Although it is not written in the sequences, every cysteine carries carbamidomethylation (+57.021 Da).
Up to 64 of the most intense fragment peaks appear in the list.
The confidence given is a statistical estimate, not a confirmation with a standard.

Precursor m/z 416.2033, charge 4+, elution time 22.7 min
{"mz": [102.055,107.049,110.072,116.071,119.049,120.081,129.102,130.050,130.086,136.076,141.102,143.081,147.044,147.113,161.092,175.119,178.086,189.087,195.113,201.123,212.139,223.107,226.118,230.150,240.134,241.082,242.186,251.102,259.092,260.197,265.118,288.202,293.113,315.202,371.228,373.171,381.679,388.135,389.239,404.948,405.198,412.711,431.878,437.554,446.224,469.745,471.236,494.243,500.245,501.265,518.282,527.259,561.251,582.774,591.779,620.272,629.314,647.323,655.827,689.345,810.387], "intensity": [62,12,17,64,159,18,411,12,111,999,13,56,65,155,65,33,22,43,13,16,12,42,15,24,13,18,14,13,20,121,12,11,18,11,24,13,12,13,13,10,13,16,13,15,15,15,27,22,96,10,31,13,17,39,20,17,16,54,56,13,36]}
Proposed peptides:
- YSTKEDKYEEEIK - 99%
PTMs: none
Chemical formula: C73H112N16O28
Calculated mass: 1660.7832 Da
Mass error: +0.5 ppm
Share of listed intensity explained: 80%
Bond coverage: 12 of 12
Protein: Tropomyosin beta chain (TPM2, P07951)
Neutral mass: 1660.784 Da
Stretches of unproven order: none
Matched peaks:
102.055: immonium E
129.102: y1-18
130.086: y1-17
136.076: immonium Y
147.113: y1
161.092: internal-ST-28
189.087: internal-ST
212.139: internal-TK-18
223.107: a2
230.150: internal-TK
241.082: internal-EE-18
242.186: y2-18
251.102: b2
259.092: internal-EE
260.197: y2
265.118: internal-YE-28
293.113: internal-YE
371.228: y3-18
373.171: internal-KED
388.135: internal-EEE
389.239: y3
437.554: y10^3+
446.224: internal-STKE
469.745: y7^2+
471.236: y11^3+
500.245: y12^3+
501.265: internal-KEDK
518.282: y4
527.259: y8^2+
582.774: y9-18^2+
591.779: y9^2+
629.314: y5-18
647.323: y5
655.827: y10^2+
810.387: y6

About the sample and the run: The sample was obtained from Homo sapiens. Proteolysis: trypsin. The spectra were recorded with HCD fragmentation.